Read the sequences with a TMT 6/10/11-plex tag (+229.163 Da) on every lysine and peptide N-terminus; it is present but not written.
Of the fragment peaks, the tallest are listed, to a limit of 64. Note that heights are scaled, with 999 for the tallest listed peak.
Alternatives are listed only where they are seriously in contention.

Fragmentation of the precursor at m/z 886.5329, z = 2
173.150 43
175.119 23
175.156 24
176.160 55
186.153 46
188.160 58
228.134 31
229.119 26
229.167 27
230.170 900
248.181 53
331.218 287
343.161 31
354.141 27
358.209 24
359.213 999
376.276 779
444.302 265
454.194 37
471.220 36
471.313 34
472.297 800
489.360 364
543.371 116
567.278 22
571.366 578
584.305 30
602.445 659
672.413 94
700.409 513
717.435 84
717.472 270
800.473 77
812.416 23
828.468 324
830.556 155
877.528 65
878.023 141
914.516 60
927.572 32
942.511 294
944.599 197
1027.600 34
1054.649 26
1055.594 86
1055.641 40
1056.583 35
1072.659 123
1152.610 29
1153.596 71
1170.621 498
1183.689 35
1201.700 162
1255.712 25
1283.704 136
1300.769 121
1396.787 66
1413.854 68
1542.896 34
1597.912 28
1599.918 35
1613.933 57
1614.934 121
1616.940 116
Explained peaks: internal-NL at 228.134 | internal-VE at 229.119 | cleaved tag at 230.170 | a1 at 331.218 | internal-NLD at 343.161 | b1 at 359.213 | y1 at 376.276 | a2 at 444.302 | internal-VEQN at 471.220 | b2 at 472.297 | y2 at 489.360 | a3 at 543.371 | b3 at 571.366 | y3 at 602.445 | a4 at 672.413 | b4 at 700.409 | y4 at 717.472 | a5 at 800.473 | b5 at 828.468 | y5 at 830.556 | precursor-H2O^2 at 877.528 | precursor-NH3^2 at 878.023 | a6 at 914.516 | y6-NH3 at 927.572 | b6 at 942.511 | y6 at 944.599 | a7 at 1027.600 | y7-H2O at 1054.649 | b7 at 1055.594 | y7-NH3 at 1055.641 | y7 at 1072.659 | b8-H2O at 1152.610 | b8-NH3 at 1153.596 | b8 at 1170.621 | y8-H2O at 1183.689 | y8 at 1201.700 | a9 at 1255.712 | b9 at 1283.704 | y9 at 1300.769 | b10 at 1396.787 | y10 at 1413.854
Candidate: EIVEQNLDLLK 0.99
PTMs: only the fixed ones | Explained intensity: 90% | Cleavages seen: 10 of 10 | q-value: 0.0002 | Protein: Lipid droplet-associated hydrolase (sturkopf, Q9W0H3) | Protein positions: 237-247 | Species: Drosophila melanogaster

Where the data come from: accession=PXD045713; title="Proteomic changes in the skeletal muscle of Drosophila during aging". This sample is of Drosophila melanogaster origin. The enzyme used for digestion was trypsin. MS/MS on Orbitrap Fusion, fragmentation by HCD.